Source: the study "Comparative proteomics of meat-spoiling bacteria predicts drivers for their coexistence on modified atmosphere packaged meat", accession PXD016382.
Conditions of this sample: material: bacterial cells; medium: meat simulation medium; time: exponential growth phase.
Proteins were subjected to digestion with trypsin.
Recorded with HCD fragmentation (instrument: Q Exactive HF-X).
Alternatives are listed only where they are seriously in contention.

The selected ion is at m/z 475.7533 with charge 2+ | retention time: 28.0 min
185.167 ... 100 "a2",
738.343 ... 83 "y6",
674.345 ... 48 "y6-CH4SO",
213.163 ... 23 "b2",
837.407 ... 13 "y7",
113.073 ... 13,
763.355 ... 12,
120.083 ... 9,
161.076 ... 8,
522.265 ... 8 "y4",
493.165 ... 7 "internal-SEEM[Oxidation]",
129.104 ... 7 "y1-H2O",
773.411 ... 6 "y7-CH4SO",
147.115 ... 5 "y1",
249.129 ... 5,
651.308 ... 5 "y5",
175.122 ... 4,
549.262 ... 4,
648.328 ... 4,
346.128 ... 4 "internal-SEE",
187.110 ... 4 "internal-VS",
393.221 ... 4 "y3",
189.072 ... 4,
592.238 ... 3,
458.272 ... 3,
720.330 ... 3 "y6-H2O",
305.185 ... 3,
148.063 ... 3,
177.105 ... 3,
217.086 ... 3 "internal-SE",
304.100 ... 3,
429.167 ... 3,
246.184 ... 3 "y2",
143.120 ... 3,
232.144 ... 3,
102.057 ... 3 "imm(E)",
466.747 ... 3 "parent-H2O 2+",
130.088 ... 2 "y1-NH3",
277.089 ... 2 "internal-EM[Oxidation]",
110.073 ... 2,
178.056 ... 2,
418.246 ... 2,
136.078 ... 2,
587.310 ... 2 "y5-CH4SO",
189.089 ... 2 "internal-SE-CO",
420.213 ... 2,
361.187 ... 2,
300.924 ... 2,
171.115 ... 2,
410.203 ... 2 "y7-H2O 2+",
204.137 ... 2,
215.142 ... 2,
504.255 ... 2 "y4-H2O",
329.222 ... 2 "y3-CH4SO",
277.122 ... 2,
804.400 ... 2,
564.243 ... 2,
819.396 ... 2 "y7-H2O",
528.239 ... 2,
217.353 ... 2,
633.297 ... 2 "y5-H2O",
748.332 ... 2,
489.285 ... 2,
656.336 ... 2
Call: LVSEEM[Oxidation]VK (confidence 99%)
Monoisotopic mass: 949.4790 Da | Precursor mass error: +13.7 ppm | Bond coverage: 7 of 7 | Observed mass: 949.492 Da | Stretches of unproven order: none
Likely co-fragmented peptide: GMDVEDTGK, 2+, precursor 476.21. Ions: b2 189.07, y2 204.14, b3 304.10, y3 305.19, y4 420.21, y5 549.26, y6 648.33, y7 763.36